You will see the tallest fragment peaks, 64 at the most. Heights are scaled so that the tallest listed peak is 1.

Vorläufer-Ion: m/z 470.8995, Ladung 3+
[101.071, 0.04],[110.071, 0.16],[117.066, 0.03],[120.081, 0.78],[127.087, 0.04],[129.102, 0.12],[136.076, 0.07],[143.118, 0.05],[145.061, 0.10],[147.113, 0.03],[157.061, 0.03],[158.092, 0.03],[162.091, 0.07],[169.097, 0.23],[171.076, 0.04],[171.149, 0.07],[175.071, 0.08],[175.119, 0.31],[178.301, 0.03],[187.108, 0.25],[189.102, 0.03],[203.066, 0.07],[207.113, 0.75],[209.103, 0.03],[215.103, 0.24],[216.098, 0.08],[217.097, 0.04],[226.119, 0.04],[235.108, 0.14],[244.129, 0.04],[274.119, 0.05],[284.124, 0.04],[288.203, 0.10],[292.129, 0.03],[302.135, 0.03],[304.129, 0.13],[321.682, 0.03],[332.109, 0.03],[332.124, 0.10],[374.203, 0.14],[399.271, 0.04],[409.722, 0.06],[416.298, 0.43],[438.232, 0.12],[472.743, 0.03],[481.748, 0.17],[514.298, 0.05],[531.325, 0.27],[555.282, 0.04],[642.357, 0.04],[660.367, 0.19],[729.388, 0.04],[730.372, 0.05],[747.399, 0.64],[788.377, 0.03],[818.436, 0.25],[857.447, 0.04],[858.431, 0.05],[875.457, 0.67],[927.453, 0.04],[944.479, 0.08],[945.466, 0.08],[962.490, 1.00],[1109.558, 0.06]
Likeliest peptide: VDSFSGASEDKLR - 99%
Modifications: none
Molecular formula: C59H95N17O23
Monoisotopic mass: 1409.6787 Da
Precursor error: -1.4 ppm
Cleavages seen: 11 of 12
Source protein: Thioredoxin (O3P69_016429, L7XAL0)
Residues: 86-98
Protein's organism: Scylla paramamosain
Precursor neutral mass: 1409.677 Da
Fragment annotation:
ion	m/z
y9+	962.490
immonium F	120.081
int SF-CO	207.113
y8+	875.457
y6+	747.399
y3+	416.298
y1+	175.119
y4+	531.325
a2+	187.108
y7+	818.436
b2+	215.103
y5+	660.367
y9++	481.748
int SF	235.108
y6++	374.203
y8++	438.232
int SG	145.061
y2+	288.203
int DS-CO	175.071
y9-NH3+	945.466
int SGA	216.098
y9-H2O+	944.479
int DS	203.066
y7++	409.722
y10+	1109.558
y8-NH3+	858.431
int FSG-H2O	274.119
y4-NH3+	514.298
y6-NH3+	730.372
y8-H2O+	857.447
y6-H2O+	729.388
int DK	244.129
int SF-H2O	217.097
y10++	555.282
y3-NH3+	399.271
b3-H2O+	284.124
y5-H2O+	642.357
y9-H2O++	472.743
int SED	332.109
y1-NH3+	158.092
y5-H2O++	321.682
b3+	302.135
int FSG	292.129
int SG-CO	117.066

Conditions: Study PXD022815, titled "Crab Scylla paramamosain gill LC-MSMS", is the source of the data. The sample under study is from Scylla paramamosain. Digestion protease: trypsin. Measured on Orbitrap Fusion Lumos (HCD).